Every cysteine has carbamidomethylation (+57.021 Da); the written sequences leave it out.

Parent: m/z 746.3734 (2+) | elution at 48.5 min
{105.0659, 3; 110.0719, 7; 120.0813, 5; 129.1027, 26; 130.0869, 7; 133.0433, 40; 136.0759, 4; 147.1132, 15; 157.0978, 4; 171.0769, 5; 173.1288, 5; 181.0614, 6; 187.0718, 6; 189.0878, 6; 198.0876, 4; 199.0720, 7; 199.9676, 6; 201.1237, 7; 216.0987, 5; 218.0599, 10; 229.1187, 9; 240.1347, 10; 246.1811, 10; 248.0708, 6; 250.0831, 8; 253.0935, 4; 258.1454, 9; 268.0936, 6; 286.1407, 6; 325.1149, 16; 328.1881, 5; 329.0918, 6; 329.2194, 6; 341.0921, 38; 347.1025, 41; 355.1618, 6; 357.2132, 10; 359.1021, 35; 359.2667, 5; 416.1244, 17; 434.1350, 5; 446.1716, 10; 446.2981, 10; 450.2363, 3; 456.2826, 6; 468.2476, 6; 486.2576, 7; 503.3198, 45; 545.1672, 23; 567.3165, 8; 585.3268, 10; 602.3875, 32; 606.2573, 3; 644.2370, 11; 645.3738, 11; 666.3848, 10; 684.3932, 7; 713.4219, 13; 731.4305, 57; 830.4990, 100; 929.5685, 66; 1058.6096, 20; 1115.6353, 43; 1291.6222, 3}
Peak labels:
  129.1027 y1-18
  130.0869 y1-17
  133.0433 imm. C(cam)
  147.1132 y1
  157.0978 internal VG
  173.1288 internal SL-28
  187.0718 internal GE
  189.0878 a2
  199.0720 b2-18
  201.1237 internal SL
  218.0599 internal CG
  229.1187 internal EV
  240.1347 internal GSL-18
  246.1811 y2
  248.0708 internal SC
  258.1454 internal GSL
  286.1407 internal GEV
  328.1881 internal EVV
  329.0918 internal CGE-18
  347.1025 internal CGE
  357.2132 y7-18(2+)
  359.1021 b3-18
  359.2667 y3
  416.1244 b4-18
  434.1350 b4
  446.1716 internal CGEV
  446.2981 y4
  456.2826 y9-18(2+)
  503.3198 y5
  545.1672 b5-18
  602.3875 y6
  644.2370 b6-18
  713.4219 y7-18
  731.4305 y7
  830.4990 y8
  929.5685 y9
  1058.6096 y10
  1115.6353 y11
Candidates:
* ESCGEVVEVGSLVK | 99%
Modified residues: only the fixed ones | Chemical formula: C62H106N16O24S | Theoretical neutral mass: 1490.7287 Da | Mass error: +2.4 ppm | Protein: NAD(P)-dependent alcohol dehydrogenase (adh, A0A0B7H1Q9) | Position in protein: 60-73 | Neutral mass: 1490.732 Da | Order not fixed by the main ion series: E1-C3

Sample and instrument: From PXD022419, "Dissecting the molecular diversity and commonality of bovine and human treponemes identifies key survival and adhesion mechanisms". The sample: organism: Treponema phagedenis; material: cell pellet. For digestion, trypsin was used. Analysis was carried out on Q Exactive.